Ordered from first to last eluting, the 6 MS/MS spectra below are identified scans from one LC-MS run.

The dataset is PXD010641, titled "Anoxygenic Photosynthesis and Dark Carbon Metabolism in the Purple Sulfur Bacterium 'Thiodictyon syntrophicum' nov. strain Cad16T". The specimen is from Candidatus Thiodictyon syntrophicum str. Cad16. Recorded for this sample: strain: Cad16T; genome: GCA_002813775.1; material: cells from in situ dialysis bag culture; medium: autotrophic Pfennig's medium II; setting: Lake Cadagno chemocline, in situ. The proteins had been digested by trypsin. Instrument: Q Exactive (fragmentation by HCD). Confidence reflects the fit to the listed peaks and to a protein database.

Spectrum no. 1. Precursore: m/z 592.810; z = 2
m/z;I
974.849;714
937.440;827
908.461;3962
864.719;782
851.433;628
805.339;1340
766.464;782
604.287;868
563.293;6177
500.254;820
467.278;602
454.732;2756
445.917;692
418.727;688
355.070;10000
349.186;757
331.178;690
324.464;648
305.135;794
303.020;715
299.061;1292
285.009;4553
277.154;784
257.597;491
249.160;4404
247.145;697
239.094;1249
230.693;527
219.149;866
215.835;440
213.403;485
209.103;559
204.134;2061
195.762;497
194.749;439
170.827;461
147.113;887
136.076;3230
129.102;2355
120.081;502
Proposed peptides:
1) YLGPDHAGAVGK (good)
Calculated mass: 1183.5986 Da | Matched intensity: 34% | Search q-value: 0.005
Fragment annotation:
y1-H2O: 129.102
immonium Y: 136.076
y1: 147.113
y2: 204.134
a2: 249.160
b2: 277.154
y10^2: 454.732
y9: 851.433
y10: 908.461

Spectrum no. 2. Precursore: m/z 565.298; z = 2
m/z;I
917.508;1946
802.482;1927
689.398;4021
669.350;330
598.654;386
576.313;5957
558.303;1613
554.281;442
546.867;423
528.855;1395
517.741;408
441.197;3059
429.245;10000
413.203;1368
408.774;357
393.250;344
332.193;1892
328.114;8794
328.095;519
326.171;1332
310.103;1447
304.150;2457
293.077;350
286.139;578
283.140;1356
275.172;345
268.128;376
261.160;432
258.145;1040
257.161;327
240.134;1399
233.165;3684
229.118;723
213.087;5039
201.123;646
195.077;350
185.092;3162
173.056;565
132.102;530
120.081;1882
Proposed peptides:
1) DPDLIFPGQK (firm)
Calculated mass: 1128.5815 Da | Matched intensity: 84% | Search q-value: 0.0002
Fragment annotation:
immonium F: 120.081
a2: 185.092
b2-H2O: 195.077
internal DL-CO: 201.123
b2: 213.087
internal DL: 229.118
internal IF-CO: 233.165
y2-H2O: 257.161
y2-NH3: 258.145
internal IF: 261.160
y2: 275.172
internal PGQ: 283.140
b3-H2O: 310.103
internal PDL: 326.171
b3: 328.114
y3: 332.193
a4: 413.203
y4: 429.245
b4: 441.197
b5: 554.281
y5: 576.313
y6: 689.398
y7: 802.482
y8: 917.508

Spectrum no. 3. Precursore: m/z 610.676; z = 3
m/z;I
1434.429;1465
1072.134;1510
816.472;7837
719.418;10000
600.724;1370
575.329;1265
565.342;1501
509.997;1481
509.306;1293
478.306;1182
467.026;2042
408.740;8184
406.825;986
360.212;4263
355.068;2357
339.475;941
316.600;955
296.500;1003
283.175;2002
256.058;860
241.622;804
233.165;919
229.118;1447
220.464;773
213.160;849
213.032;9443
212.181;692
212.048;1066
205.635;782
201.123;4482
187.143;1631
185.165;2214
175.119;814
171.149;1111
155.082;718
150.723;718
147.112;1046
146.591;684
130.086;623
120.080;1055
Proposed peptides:
1) VITTDTLAGAAPPGPPVPR (good)
Calculated mass: 1829.0047 Da | Matched intensity: 45% | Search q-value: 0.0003
Fragment annotation:
internal PG: 155.082
y1: 175.119
a2: 185.165
b2: 213.160
y5^2: 283.175
y7^2: 360.212
y8^2: 408.740
y5: 565.342
y7: 719.418
y8: 816.472

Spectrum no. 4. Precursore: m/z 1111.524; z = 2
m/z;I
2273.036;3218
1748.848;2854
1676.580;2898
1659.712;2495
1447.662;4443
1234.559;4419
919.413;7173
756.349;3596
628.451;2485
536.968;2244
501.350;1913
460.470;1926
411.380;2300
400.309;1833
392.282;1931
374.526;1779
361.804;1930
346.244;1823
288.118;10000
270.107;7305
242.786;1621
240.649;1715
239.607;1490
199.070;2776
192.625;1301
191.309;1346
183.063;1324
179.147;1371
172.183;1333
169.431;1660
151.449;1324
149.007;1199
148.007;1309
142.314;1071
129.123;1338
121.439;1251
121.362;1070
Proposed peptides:
1) DTAVSTSLNVTDVYTTDTYR (good)
Calculated mass: 2221.0386 Da | Matched intensity: 46% | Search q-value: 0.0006
Fragment annotation:
b2-H2O: 199.070
b3-H2O: 270.107
b3: 288.118
y6: 756.349
y7: 919.413
y10: 1234.559
y12: 1447.662
y15: 1748.848

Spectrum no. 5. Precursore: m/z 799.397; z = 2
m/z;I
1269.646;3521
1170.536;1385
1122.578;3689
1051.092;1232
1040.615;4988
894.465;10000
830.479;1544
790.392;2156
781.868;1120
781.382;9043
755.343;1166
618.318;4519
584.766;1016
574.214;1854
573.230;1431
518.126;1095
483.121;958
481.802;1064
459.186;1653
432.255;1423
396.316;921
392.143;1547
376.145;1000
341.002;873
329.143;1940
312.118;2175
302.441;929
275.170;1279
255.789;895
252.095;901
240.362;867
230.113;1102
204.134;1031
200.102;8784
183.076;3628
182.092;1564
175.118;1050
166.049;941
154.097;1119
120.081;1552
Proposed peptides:
1) QAEFDILYGEGISR (firm)
Calculated mass: 1596.7784 Da | Matched intensity: 69% | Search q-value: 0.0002
Fragment annotation:
immonium F: 120.081
y1: 175.118
b2-H2O: 182.092
b2-NH3: 183.076
b2: 200.102
b3-NH3: 312.118
b3: 329.143
internal EFD: 392.143
y4: 432.255
b4-NH3: 459.186
b5-H2O: 573.230
b5-NH3: 574.214
y6: 618.318
y7: 781.382
precursor-H2O^2: 790.392
y8: 894.465
y10: 1122.578
y11: 1269.646

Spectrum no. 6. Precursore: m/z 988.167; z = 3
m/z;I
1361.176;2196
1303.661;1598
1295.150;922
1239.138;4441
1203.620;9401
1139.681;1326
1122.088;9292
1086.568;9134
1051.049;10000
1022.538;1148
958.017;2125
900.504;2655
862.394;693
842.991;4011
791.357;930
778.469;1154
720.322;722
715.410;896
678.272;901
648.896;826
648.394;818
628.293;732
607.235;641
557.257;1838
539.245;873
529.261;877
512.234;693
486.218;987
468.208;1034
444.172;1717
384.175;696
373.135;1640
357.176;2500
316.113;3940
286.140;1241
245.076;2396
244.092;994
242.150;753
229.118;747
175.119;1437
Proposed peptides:
1) AGIDEAYAAGEDDEFIRPTIIAGGELIR (firm)
Calculated mass: 2961.4720 Da | Matched intensity: 94% | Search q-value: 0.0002
Fragment annotation:
y1: 175.119
internal ID: 229.118
b3: 242.150
internal GGE: 244.092
internal DE: 245.076
internal GID: 286.140
internal DEA: 316.113
b4: 357.176
internal AGED: 373.135
b5-H2O: 468.208
b5: 486.218
a6: 529.261
b6-H2O: 539.245
b6: 557.257
y12^2: 648.394
y12^2 M+1: 648.896
y7: 715.410
b7: 720.322
y14^2: 778.469
b8: 791.357
y15^2: 842.991
b9: 862.394
y16^2: 900.504
y17^2: 958.017
y18^2: 1022.538
y19^2: 1051.049
y20^2: 1086.568
y21^2: 1122.088
y11: 1139.681
y22^2: 1203.620
y23^2: 1239.138
y24-NH3^2: 1295.150
y24^2: 1303.661
y25^2: 1361.176